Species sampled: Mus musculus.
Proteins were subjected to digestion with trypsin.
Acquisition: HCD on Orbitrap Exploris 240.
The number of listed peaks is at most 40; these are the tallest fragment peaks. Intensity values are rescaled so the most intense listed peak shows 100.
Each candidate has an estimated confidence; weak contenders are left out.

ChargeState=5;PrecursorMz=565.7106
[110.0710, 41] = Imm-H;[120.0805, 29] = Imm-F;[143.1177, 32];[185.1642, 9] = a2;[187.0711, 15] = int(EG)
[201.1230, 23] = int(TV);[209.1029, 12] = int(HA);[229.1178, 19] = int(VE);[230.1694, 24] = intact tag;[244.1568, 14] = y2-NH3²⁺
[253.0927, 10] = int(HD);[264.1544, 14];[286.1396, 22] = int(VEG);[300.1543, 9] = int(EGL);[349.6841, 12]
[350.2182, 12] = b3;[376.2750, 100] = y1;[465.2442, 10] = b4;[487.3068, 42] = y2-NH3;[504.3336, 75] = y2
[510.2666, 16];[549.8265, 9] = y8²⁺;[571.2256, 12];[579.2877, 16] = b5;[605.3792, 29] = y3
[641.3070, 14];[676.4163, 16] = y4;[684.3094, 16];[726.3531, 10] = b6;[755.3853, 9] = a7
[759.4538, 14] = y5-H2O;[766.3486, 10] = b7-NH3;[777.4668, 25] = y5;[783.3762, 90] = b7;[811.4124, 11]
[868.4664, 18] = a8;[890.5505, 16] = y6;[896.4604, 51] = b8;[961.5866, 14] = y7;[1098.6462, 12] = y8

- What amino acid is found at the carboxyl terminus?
  K (lysine).

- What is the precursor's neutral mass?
  Take the m/z, subtract 1.00728, multiply what remains by 5, and you get 2823.517 Da.

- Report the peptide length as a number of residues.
  It contains 24 residues.

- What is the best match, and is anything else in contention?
  VIHDNFGIVEGLMTTVHAITATQK(tmt), 99%

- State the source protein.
  Glyceraldehyde-3-phosphate dehydrogenase (Gapdh, P16858), residues 161 to 184; it is shared, with other genes numbering 2.